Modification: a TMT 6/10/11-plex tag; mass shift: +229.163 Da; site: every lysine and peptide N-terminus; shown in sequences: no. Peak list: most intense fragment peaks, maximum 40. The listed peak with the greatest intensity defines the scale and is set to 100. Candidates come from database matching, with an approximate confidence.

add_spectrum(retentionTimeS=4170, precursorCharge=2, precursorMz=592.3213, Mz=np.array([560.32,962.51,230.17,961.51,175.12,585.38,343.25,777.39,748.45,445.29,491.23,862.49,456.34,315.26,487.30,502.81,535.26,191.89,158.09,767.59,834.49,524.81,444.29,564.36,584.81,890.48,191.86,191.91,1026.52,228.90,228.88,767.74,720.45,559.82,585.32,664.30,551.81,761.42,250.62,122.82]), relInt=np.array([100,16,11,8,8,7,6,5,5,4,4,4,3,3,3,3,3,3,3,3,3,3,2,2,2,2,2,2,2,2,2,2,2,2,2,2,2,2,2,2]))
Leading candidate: ILEYNM(+15.99)R
Confidence in the match: 99%
Alternatives: none
PTMs: oxidation on M6; Chemical formula: C49[13C]4H87N12[15N]O15S; Calculated mass: 1182.6270 Da; Cleavages seen: 6 of 6; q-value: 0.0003; Protein's organism: Lacticaseibacillus rhamnosus
Peaks accounted for:
560.32 precursor-CH4SO(2+)
230.17 tag ion
175.12 y1
585.38 b3
343.25 b1
777.39 y6-CH4SO
748.45 b4
862.49 b5
456.34 b2
315.26 a1
535.26 y4-CH4SO
158.09 y1-NH3
834.49 a5
720.45 a4
664.30 y5-CH4SO

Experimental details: Sample origin: Lacticaseibacillus rhamnosus. Experimental condition: strain: BS-Pro-8 (KCTC 15876BP); material: bacterial vesicles (extracellular vesicles and cell-derived vesicles, pooled); method: TMT 6-plex, nano-LC C18, Orbitrap Exploris 480; tmt channels: extracellular vesicles and cell-derived vesicles. The protease here was trypsin. Acquired with HCD fragmentation.